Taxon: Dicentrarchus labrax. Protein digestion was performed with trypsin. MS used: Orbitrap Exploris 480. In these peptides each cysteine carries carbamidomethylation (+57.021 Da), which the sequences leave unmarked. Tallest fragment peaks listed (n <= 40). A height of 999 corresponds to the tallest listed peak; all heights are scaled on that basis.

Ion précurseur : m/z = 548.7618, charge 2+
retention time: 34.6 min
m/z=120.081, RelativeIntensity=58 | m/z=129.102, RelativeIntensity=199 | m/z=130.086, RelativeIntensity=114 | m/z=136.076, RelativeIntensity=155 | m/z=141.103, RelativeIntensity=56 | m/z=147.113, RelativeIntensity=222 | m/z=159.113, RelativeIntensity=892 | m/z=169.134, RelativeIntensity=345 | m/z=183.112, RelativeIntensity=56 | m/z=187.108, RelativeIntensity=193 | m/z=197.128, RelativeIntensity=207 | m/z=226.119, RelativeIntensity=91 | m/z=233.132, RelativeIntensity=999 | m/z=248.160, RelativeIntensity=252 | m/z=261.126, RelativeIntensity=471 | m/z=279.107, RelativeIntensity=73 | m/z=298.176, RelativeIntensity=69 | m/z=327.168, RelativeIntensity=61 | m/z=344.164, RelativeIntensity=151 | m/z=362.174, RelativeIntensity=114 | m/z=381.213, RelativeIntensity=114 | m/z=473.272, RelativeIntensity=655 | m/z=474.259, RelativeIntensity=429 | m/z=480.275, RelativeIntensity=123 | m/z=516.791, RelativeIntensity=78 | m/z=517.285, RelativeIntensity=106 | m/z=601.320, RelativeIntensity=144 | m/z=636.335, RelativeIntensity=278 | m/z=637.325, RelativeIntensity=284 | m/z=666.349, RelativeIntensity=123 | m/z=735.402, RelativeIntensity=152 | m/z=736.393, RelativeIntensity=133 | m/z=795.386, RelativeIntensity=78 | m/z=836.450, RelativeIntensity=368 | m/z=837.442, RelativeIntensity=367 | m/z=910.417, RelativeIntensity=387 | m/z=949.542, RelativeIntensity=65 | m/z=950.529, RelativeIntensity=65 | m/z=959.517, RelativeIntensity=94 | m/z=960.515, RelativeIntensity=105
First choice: SVN(+0.98)EGEVSFK, probability 99%
PTMs: deamidation on N3
Precursor mass error: +0.6 ppm
Share of listed intensity explained: 27%
Cleavages seen: 5 of 9
Observed mass: 1095.509 Da
Order taken from the database: S1-V2, G5-V7, S8-F9
Annotation:
ion	m/z
imm. F	120.08
y1-H2O	129.10
y1-NH3	130.09
y1	147.11
a2	159.11
b2	187.11
y3	381.21
y6	666.35
y7	795.39
y8	910.42